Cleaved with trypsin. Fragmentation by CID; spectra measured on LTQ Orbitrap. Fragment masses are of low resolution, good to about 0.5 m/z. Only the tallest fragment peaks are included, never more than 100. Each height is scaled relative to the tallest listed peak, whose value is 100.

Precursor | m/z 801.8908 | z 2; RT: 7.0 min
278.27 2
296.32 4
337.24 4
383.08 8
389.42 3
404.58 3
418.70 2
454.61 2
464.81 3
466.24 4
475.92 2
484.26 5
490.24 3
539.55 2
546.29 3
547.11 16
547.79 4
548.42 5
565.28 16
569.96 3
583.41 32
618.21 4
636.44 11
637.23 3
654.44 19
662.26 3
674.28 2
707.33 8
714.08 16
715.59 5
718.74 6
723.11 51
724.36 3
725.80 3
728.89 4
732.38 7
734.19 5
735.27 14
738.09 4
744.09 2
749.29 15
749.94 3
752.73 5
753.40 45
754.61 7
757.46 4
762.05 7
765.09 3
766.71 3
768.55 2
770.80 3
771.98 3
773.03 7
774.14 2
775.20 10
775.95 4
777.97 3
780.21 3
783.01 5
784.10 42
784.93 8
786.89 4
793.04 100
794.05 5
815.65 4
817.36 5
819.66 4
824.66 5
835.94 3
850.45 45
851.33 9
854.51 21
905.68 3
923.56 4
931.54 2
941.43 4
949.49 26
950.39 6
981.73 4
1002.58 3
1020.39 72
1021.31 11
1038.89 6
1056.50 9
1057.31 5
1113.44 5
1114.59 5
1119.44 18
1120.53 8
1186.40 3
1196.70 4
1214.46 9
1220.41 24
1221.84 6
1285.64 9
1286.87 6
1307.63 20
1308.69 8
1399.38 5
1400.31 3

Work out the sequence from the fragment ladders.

With a charge of 2+, the precursor at m/z 801.8908 amounts to 1601.767 Da as a neutral molecule.

Starting from water plus a proton (19.018), the y series reads from the C-terminus:
y(n) 490.24: +471.22 = residues left unassigned
y(n) 547.11: +56.87 = G
y(n) 662.26: +115.15 = D
y(n) 749.29: +87.03 = S
y(n) 850.45: +101.16 = T
y(n) 949.49: +99.04 = V
y(n) 1020.39: +70.90 = A
y(n) 1119.44: +99.05 = V
y(n) 1220.41: +100.97 = T
y(n) 1307.63: +87.22 = S
Gap between the last y ion and the whole peptide (MH+): 295.14 = residues left unassigned

Reading the b ions from the N-terminus, with a proton (1.007) as the start:
b(n) 383.08: +382.07 = residues left unassigned
b(n) 484.26: +101.18 = T
b(n) 583.41: +99.15 = V
b(n) 753.40: +169.99 = perhaps A + V, or G + L/I (order unknown)
b(n) 854.51: +101.11 = T
b(n) 941.43: +86.92 = S
b(n) 1056.50: +115.07 = D
b(n) 1113.44: +56.94 = G
b(n) 1214.46: +101.02 = T
b(n) 1285.64: +71.18 = A
MH+ minus water minus the last b ion: 299.12 = perhaps L/I + W (order unknown)

Sequence with mass gaps: <gap 295.14>STVAVTSDGTA<gap 299.12>.

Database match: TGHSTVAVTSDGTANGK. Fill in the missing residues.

The gap of 295.14 is TGH, calculated 295.128.
The gap of 299.12 is NGK, calculated 299.159.
The peptide's calculated mass is 1601.765 Da.

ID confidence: high
Peaks accounted for:
793.04: precursor-H2O(2+)
1020.39: y11
723.11: y15(2+)
753.40: b8
850.45: y9
583.41: b6
949.49: y10
1220.41: y13
854.51: b9
1307.63: y14
654.44: b7 or y14(2+)
1119.44: y12
565.28: b6-H2O
547.11: y6
714.08: y15-H2O(2+)
749.29: y8
735.27: b8-H2O
636.44: b7-H2O
1021.31: y11 M+1
1214.46: b13
1285.64: b14
851.33: y9 M+1
1056.50: b11
383.08: b4
1120.53: y12 M+1
1308.69: y14 M+1
732.38: y8-NH3
950.39: y10 M+1
484.26: b5
1057.31: b11 M+1
1113.44: b12
941.43: b10
923.56: b10-H2O
466.24: b5-H2O
1196.70: b13-H2O
1002.58: y11-H2O
490.24: y5
662.26: y7
931.54: y10-H2O
278.27: b3-H2O